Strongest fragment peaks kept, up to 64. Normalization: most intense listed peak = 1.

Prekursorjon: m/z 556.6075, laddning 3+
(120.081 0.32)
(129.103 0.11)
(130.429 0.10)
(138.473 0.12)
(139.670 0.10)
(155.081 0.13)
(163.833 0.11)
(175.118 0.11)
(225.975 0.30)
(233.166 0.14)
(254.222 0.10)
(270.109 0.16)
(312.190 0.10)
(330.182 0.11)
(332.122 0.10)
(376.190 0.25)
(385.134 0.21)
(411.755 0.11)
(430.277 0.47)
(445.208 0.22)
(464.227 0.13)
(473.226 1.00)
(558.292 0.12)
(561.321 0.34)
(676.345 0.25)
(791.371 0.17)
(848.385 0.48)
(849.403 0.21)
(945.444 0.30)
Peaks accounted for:
175.118,y1
430.277,y4
561.321,y5
676.345,y6
791.371,y7
848.385,y8
945.444,y9
473.226,y9²⁺
376.190,b3
464.227,y9-H2O²⁺
233.166,a2
155.081,PG internal
270.109,PGD internal
385.134,PGDD internal
120.081,F immonium
Peptide call: IFDFSLPGDDMAALR - very high, 99%
Elemental formula: C75H114N18O23S; Theoretical neutral mass: 1666.8025 Da; Error: -1.1 ppm; Share of listed intensity explained: 70%; Bond coverage: 8 of 14; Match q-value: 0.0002; Observed mass: 1666.801 Da

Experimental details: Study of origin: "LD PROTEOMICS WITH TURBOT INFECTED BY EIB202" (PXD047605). Organism: Scophthalmus maximus. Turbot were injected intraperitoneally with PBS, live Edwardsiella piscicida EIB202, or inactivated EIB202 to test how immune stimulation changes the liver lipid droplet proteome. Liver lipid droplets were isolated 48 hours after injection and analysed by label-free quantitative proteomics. Digest: trypsin. Instrument and fragmentation method: Q Exactive HF, HCD.